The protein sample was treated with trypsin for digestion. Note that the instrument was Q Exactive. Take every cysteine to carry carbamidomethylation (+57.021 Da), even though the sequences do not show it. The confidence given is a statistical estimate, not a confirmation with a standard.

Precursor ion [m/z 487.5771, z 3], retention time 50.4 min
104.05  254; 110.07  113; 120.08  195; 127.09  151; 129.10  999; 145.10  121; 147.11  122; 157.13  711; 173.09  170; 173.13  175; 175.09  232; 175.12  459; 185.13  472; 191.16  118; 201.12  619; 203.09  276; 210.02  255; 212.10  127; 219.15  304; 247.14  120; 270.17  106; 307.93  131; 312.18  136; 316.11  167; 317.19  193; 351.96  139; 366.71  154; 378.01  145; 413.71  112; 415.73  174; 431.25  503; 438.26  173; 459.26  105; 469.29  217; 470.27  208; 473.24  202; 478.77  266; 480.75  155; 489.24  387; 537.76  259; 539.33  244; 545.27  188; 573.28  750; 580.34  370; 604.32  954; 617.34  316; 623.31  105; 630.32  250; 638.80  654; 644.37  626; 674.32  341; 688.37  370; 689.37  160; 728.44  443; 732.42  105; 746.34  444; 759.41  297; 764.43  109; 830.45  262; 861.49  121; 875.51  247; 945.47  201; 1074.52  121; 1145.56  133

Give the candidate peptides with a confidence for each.
LAMAEDAAAKGDAAR
Match confidence: secure, 99%
Other possibilities: none found

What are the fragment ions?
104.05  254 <imm(M)>; 110.07  113 <none>; 120.08  195 <none>; 127.09  151 <none>; 129.10  999 <none>; 145.10  121 <none>; 147.11  122 <none>; 157.13  711 <a2>; 173.09  170 <none>; 173.13  175 <none>; 175.09  232 <none>; 175.12  459 <y1>; 185.13  472 <b2>; 191.16  118 <none>; 201.12  619 <none>; 203.09  276 <none>; 210.02  255 <none>; 212.10  127 <none>; 219.15  304 <none>; 247.14  120 <none>; 270.17  106 <none>; 307.93  131 <none>; 312.18  136 <none>; 316.11  167 <int. AED>; 317.19  193 <y3>; 351.96  139 <none>; 366.71  154 <none>; 378.01  145 <none>; 413.71  112 <none>; 415.73  174 <y9++>; 431.25  503 <none>; 438.26  173 <none>; 459.26  105 <none>; 469.29  217 <none>; 470.27  208 <none>; 473.24  202 <y10++>; 478.77  266 <none>; 480.75  155 <none>; 489.24  387 <y5>; 537.76  259 <y11++>; 539.33  244 <none>; 545.27  188 <none>; 573.28  750 <y12++>; 580.34  370 <none>; 604.32  954 <none>; 617.34  316 <y6>; 623.31  105 <none>; 630.32  250 <none>; 638.80  654 <y13++>; 644.37  626 <none>; 674.32  341 <y14++>; 688.37  370 <y7>; 689.37  160 <none>; 728.44  443 <none>; 732.42  105 <none>; 746.34  444 <none>; 759.41  297 <y8>; 764.43  109 <none>; 830.45  262 <y9>; 861.49  121 <none>; 875.51  247 <none>; 945.47  201 <y10>; 1074.52  121 <y11>; 1145.56  133 <y12>

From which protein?
Uncharacterized protein (DT376_25895, A0A367M3S6), residues 44 to 58.